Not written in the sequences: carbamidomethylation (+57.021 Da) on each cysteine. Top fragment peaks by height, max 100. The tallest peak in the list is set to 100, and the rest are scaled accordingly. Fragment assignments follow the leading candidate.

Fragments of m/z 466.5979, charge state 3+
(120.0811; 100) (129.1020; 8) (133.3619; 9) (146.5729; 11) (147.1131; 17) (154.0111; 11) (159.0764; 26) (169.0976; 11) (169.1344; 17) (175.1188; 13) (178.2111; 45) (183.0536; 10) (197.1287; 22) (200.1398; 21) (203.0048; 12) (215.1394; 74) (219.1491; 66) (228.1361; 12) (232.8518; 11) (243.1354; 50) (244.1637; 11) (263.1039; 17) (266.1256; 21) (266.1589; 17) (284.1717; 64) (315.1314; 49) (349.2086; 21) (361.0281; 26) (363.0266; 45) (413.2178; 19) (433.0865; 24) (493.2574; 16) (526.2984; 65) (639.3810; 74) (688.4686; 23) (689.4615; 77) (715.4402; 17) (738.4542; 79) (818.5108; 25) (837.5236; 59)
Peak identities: 147.1131 [y1]; 284.1717 [y2]; 413.2178 [y3]; 526.2984 [y4]; 639.3810 [y5]; 738.4542 [y6]; 837.5236 [y7]; 129.1020 [y1-H2O]; 219.1491 [a2]; 200.1398 [QV-CO internal]; 215.1394 [LE-CO internal]; 228.1361 [QV internal]; 243.1354 [LE internal]; 263.1039 [FD internal]; 315.1314 [DAQ internal]; 120.0811 [immonium F]
Proposed peptide: VFDAQVVILEHK - high, 99%
Mods: none | Elemental formula: C65H104N16O18 | Calculated mass: 1396.7715 Da | Mass error: +0.3 ppm | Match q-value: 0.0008 | Order taken from the database: V1-Q5

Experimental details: The study covers Spodoptera frugiperda and Trichoplusia ni. Conditions of this sample: strain: High Five; material: cells; extract: tryptic peptides, high pH reversed-phase prefractionated; method: MaxQuant Andromeda peak list, HCD FTMS. Digestion was done with trypsin. The software merged each recognised isotope cluster into one peak at charge 1.